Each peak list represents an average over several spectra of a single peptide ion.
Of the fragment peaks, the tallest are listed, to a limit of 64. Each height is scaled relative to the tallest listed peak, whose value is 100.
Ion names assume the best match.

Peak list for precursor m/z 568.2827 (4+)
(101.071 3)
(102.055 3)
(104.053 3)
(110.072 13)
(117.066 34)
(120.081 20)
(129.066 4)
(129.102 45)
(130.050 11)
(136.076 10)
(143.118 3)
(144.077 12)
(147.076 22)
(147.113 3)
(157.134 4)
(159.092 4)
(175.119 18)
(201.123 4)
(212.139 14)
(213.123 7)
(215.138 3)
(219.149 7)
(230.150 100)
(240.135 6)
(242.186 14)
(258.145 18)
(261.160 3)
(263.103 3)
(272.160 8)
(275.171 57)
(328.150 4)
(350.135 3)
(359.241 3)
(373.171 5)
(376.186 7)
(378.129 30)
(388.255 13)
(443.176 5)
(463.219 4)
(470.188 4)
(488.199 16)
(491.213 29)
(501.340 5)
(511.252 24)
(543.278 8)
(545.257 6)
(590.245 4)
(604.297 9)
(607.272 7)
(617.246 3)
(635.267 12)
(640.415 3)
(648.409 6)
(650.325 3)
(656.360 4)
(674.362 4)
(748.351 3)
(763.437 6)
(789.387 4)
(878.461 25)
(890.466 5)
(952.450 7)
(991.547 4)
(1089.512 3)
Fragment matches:
175.119: y1
110.072: imm(H)
136.076: imm(Y)
543.278: b5
952.450: y7
545.257: y8(2+)
674.362: y5
159.092: imm(W)
789.387: y6
656.360: b6
1089.512: y8
102.055: imm(E)
650.325: y10(2+)
359.241: y3
Hits:
1. KDLDAIAN[Deamidated]EPLHYDWEALR - very likely, 90%
Formula: C102H152N26O33
Monoisotopic mass: 2269.1015 Da
Intensity explained: 12%
Backbone bonds with an ion: 9 of 18

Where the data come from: The biological source of the sample is Escherichia coli. Fragmentation type: HCD.